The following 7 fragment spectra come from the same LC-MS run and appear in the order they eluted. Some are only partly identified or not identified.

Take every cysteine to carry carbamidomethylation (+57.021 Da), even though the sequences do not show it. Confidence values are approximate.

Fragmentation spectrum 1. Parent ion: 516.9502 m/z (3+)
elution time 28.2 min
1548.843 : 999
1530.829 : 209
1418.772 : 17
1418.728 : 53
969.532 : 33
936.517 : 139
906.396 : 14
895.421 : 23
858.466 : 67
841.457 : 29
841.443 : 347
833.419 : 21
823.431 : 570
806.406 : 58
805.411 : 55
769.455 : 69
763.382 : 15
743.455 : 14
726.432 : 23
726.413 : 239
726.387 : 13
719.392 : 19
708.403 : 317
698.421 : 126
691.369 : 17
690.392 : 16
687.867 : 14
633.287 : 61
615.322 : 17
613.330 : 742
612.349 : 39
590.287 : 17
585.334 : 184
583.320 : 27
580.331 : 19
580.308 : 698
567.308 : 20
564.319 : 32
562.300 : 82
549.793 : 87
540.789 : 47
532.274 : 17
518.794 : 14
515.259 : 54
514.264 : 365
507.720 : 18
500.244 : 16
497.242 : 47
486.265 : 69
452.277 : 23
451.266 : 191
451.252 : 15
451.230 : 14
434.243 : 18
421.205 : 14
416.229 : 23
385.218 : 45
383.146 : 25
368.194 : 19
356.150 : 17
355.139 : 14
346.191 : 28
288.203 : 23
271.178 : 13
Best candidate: IRDEVIDKEYLR
Chance of being right: 0.99
Backbone bonds with an ion: 9 of 11
Identified fragments: 271.178 (y2-NH3), 288.203 (y2), 346.191 (y5-NH3++), 368.194 (b3-NH3), 385.218 (b3), 421.205 (int(KEY)), 434.243 (y3-NH3), 451.266 (y3), 486.265 (a4), 500.244 (int(RDEV)), 514.264 (b4), 540.789 (b9-H2O++), 549.793 (b9++), 562.300 (y4-H2O), 580.308 (y4), 585.334 (a5), 613.330 (b5), 687.867 (b11++), 690.392 (y5-H2O), 698.421 (a6), 708.403 (y5), 726.413 (b6), 806.406 (y6-NH3), 823.431 (y6), 841.443 (b7), 936.517 (y7), 969.532 (b8), 1418.728 (y11-NH3), 1548.843 (precursor)

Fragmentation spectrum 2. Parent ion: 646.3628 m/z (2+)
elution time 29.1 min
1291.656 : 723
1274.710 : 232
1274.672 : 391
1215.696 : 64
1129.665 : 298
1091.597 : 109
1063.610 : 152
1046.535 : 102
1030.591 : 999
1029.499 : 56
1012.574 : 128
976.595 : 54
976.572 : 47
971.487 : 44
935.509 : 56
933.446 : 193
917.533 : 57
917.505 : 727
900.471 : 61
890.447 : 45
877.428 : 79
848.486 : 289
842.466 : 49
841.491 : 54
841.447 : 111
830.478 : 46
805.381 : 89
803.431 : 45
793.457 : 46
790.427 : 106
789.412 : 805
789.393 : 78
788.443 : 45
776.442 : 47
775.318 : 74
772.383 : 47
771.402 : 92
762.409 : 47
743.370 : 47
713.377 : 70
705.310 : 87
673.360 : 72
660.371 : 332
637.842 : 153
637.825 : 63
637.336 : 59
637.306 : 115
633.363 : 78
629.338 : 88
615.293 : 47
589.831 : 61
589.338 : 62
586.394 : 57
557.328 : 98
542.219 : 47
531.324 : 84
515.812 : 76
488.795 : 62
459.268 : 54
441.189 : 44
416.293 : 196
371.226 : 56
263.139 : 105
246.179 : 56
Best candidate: NNSKDFVQIVK
Chance of being right: 0.90
Backbone bonds with an ion: 8 of 10
Identified fragments: 246.179 (y2), 488.795 (y8++), 542.219 (b5-NH3), 586.394 (y5), 589.338 (y10++), 637.842 (precursor-NH3++), 805.381 (b7), 830.478 (y7-H2O), 848.486 (y7), 933.446 (b8), 976.572 (y8), 1029.499 (b9-NH3), 1046.535 (b9), 1063.610 (y9)

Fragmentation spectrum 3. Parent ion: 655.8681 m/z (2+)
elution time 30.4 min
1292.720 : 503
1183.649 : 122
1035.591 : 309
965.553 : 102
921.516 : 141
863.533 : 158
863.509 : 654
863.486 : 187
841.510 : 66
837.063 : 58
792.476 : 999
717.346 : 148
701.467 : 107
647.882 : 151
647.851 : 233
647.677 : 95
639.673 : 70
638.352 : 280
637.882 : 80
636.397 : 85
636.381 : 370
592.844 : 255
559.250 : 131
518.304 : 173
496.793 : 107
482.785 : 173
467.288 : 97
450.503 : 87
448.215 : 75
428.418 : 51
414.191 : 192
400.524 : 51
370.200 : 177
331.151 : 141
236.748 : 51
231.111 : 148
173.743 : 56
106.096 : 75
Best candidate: QFATAGVGLKYR
Chance of being right: 0.90
Backbone bonds with an ion: 5 of 11
From protein: Type IX secretion system protein PorV domain-containing protein (D1631_08170, A0A3M7LDE2)
Identified fragments: 448.215 (b4), 482.785 (y9++), 518.304 (y10++), 559.250 (b6-NH3), 636.381 (y5), 792.476 (y7), 863.509 (y8), 1035.591 (y10)

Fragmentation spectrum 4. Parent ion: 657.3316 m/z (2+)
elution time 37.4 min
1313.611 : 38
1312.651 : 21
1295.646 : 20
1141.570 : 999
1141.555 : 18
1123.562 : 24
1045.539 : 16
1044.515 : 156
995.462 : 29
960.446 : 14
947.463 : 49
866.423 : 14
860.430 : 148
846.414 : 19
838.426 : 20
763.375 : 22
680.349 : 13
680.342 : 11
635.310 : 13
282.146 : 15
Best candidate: ATPPSPPGFWEK
Chance of being right: 0.90
Backbone bonds with an ion: 5 of 11
From protein: RHS repeat-associated core domain-containing protein (D1632_15395, A0A3M7L9P9)
Identified fragments: 282.146 (int(PPS)), 763.375 (y6), 860.430 (y7), 947.463 (y8), 1044.515 (y9), 1123.562 (y10-H2O), 1141.570 (y10)

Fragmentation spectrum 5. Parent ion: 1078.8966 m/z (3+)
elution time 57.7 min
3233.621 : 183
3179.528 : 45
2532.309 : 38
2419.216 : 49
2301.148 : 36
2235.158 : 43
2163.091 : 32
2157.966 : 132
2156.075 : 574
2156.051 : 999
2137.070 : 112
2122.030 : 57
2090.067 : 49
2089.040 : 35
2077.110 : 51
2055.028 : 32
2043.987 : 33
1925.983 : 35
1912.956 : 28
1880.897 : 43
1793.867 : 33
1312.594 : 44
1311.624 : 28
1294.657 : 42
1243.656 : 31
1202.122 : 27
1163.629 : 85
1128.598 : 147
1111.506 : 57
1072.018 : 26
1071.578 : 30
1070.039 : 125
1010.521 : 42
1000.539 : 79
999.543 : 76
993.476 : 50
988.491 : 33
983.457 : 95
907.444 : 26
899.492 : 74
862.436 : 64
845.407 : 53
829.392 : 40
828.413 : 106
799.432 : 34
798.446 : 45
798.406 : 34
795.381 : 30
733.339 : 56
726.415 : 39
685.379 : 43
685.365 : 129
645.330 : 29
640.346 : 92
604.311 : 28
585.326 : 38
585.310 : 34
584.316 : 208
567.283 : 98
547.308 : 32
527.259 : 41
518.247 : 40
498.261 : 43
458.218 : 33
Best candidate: NNANLIGTQITTYTYDPLIGATTITPPSGAR
Chance of being right: 0.90
Backbone bonds with an ion: 12 of 30
From protein: RHS repeat protein (D1632_02290, A0A3M7LE58)
Identified fragments: 527.259 (b5), 567.283 (y6-NH3), 584.316 (y6), 640.346 (b6), 685.365 (y7), 726.415 (y15++), 798.406 (b8), 798.446 (y8), 899.492 (y9), 1000.539 (y10), 1071.578 (y11), 1128.598 (y12), 1880.897 (b17), 2089.040 (b19-H2O), 2090.067 (b19-NH3), 2419.216 (b23-H2O), 2532.309 (b24-H2O)
Likely also present: TTVTDNTLSLQGMEVSMTTK, charge 2, m/z 1079.03; its peaks: 518.247 (b5), 733.339 (b7), 983.457 (y9), 1111.506 (y10), 1311.624 (y12)

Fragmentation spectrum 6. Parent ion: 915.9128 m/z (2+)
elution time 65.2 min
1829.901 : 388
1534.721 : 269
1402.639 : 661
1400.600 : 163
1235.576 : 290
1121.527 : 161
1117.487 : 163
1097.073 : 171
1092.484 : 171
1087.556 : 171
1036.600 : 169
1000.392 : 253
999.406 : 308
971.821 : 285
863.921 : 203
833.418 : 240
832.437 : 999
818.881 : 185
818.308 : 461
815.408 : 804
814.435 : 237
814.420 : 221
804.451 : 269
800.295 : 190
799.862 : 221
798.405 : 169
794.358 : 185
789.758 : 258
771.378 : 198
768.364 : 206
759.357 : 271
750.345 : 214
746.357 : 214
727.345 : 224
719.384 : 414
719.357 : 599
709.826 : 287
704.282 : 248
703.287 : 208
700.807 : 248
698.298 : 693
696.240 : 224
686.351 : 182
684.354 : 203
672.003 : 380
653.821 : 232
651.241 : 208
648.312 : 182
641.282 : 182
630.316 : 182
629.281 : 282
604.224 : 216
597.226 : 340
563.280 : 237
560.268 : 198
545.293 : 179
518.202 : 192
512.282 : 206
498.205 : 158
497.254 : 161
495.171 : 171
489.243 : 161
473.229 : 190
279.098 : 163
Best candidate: FGLTWNIGEDTSNVDY
Chance of being right: 0.90
Backbone bonds with an ion: 4 of 15
From protein: Type IX secretion system protein PorV domain-containing protein (D1631_08170, A0A3M7LDE2)
Identified fragments: 279.098 (y2-H2O), 698.298 (y6), 719.357 (b6), 814.420 (b7-H2O), 815.408 (b7-NH3), 832.437 (b7), 999.406 (y9), 1534.721 (b14)

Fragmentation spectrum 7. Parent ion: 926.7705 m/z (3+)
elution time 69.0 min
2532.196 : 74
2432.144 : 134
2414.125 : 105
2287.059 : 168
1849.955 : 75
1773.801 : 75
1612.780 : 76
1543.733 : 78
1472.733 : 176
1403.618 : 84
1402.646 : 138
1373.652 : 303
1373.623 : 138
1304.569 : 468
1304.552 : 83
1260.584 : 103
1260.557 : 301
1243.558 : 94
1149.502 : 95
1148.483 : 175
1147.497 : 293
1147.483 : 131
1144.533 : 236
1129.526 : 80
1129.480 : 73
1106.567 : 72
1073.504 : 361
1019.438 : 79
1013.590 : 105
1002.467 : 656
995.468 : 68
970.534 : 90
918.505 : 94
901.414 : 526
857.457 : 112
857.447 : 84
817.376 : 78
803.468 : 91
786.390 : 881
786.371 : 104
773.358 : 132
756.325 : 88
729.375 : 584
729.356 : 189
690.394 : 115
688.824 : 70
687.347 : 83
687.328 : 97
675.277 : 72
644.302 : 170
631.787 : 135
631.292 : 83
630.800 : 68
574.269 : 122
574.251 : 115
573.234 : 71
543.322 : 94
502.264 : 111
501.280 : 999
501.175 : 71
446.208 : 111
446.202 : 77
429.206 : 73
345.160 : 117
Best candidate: FTYKPNFMVGFDALNFGASFFSDR
Chance of being right: 0.55
Identified fragments: 574.269 (y10++), 630.800 (y11++), 817.376 (y15-NH3++), 1002.467 (b18-NH3++), 1129.526 (y10-H2O), 1147.497 (y10), 1243.558 (y11-NH3), 1260.584 (y11)
Likely also present: NMVTGAAQMDGAILVCAATDGPMPQTR, charge 3, m/z 926.10; its peaks: 345.160 (b3), 446.208 (b4), 501.280 (y4), 729.375 (y6), 773.358 (b8), 786.390 (y7), 901.414 (y8), 1073.504 (y10), 1147.483 (b12), 1304.569 (y12), 1373.652 (b14), 1472.733 (b15), 2432.144 (y24)

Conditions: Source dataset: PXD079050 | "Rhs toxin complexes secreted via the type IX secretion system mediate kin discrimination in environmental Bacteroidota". The analysed material came from Chryseobacterium nematophagum. The sample: material: culture supernatant (secreted proteins); genotype: wild type; time: overnight culture; extract: TCA precipitation. The peptides come from proteins digested with trypsin. Instrument used: timsTOF HT.